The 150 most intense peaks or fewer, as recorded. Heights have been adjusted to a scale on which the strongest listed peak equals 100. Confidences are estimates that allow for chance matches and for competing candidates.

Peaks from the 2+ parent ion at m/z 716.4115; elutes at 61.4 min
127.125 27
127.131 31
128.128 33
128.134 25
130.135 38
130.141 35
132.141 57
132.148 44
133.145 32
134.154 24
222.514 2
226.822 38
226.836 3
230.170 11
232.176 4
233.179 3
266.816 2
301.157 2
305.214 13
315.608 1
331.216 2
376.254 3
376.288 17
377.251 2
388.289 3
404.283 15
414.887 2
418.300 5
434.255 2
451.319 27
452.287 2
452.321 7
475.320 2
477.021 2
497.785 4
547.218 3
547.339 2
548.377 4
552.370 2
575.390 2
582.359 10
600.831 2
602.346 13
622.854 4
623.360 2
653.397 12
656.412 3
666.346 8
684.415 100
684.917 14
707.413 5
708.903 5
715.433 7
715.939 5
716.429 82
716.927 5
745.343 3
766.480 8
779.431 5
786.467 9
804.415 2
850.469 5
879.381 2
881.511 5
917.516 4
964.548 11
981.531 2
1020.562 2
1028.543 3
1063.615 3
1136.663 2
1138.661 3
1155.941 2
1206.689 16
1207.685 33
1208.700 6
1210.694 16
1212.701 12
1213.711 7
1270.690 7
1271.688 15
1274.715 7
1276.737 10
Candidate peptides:
#1 [TMTpro]-VM[Oxidation]DLAMK[TMTpro] | confident
PTMs: a TMTpro tag on the N-terminus, oxidation on M2 and a TMTpro tag on K7
Elemental formula: C50[13C]14H112N10[15N]4O17S2
Calculated monoisotopic mass: 1430.8122 Da
Precursor mass error: -2.6 ppm
Bond coverage: 6 of 6
Protein's organism: Bdellovibrio bacteriovorus
Precursor neutral mass: 1430.808 Da
Order taken from the database: none
Assigned peaks: 127.125: reporter, 127.131: reporter, 128.128: reporter, 128.134: reporter, 130.135: reporter, 130.141: reporter, 132.141: reporter, 132.148: reporter, 133.145: reporter, 134.154: reporter, 305.214: tag ion, 376.288: a1, 404.283: b1, 451.319: y1, 452.321: y1 M+1, 582.359: y2, 602.346: b3-CH4SO, 653.397: y3, 666.346: b3, 684.415: p-CH4SO²⁺, 684.917: p-CH4SO²⁺ M+1, 707.413: p-H2O²⁺, 715.433: b4-CH4SO, 766.480: y4, 779.431: b4, 786.467: b5-CH4SO, 850.469: b5, 881.511: y5, 964.548: y6-CH4SO, 1028.543: y6

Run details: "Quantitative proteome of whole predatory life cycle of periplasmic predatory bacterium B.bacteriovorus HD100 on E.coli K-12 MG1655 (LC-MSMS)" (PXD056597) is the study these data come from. Sample organism: Bdellovibrio bacteriovorus HD100. Sample details: strain: HD100 and K-12 MG1655; material: cell pellet; genotype: wild type; medium: Ca/HEPES buffer. Enzyme: trypsin. Instrument of acquisition: Orbitrap Fusion Lumos.